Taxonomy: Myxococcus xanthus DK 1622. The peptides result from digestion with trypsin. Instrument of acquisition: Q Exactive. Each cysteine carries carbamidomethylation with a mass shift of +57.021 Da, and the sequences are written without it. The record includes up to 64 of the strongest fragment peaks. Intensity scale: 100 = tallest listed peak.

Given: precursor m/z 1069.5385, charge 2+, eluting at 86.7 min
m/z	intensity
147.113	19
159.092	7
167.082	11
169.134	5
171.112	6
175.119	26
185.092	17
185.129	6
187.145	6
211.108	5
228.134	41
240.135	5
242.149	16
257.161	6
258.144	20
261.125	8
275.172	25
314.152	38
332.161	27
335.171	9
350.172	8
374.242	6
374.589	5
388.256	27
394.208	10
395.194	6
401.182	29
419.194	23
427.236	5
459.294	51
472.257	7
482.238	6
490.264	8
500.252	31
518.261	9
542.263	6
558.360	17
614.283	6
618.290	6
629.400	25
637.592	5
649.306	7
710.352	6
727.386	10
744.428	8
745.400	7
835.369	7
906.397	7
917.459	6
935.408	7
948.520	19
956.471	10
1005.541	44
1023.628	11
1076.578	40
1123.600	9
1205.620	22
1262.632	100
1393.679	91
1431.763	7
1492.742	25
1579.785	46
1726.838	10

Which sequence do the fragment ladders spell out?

With m/z 1069.5385 and charge 2+, the precursor has a neutral mass of 2137.062 Da.

y-ion ladder, read starting at the C-terminus, from H2O plus a proton (19.018):
y1 147.113: +128.095 = K
y2 275.172: +128.059 = Q
y3 388.256: +113.084 = L/I
y4 459.294: +71.038 = A
y5 558.360: +99.066 = V
y6 629.400: +71.040 = A
y7 744.428: +115.028 = D
y9 948.520: +204.092 = a gap that fits F + G (order open)
y10 1005.541: +57.021 = G
y11 1076.578: +71.037 = A
y12 1205.620: +129.042 = E
y13 1262.632: +57.012 = G
y14 1393.679: +131.047 = M
y15 1492.742: +99.063 = V
y16 1579.785: +87.043 = S
y17 1726.838: +147.053 = F
Delta mass, final y ion to intact peptide (MH+): 411.23 = an open gap

b series from the N-terminal end, starting value H+ (1.007):
b2 228.134: +227.127 = a gap that fits A + R, or L/I + N, or Q + V (order open)
b 745.400: +517.266 = an open gap

From b 228.134, y 1726.838 and the neutral mass: 184.11 = a gap that fits A + L/I (order open)

These steps get as far as {227.127}{184.11}FSVMGEAG{204.092}DAVALQK, leaving the gaps open. L is written for L/I.

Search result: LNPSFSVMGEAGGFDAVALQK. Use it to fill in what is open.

227.127 = LN (calculated 227.127)
184.11 = PS (calculated 184.085)
204.092 = GF (calculated 204.090)
Peptide mass: 2137.051 Da (calculated).

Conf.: 99%
Assignments:
1262.632,y_13
1393.679,y_14
459.294,y_4
1579.785,y_16
1005.541,y_10
228.134,b_2
1076.578,y_11
314.152,internal PSF-18
388.256,y_3
332.161,internal PSF
1492.742,y_15
629.400,y_6
275.172,y_2
419.194,internal PSFS
1205.620,y_12
258.144,y_2-17
948.520,y_9
147.113,y_1
185.092,internal PS
558.360,y_5
242.149,internal LQ
167.082,internal PS-18
1726.838,y_17
727.386,b_7-18
394.208,b_4-18
518.261,internal PSFSV
744.428,y_7
745.400,b_7
649.306,internal PSFSVM
395.194,b_4-17
257.161,y_2-18
171.112,internal AV
185.129,internal AL
542.263,b_5-17
211.108,b_2-17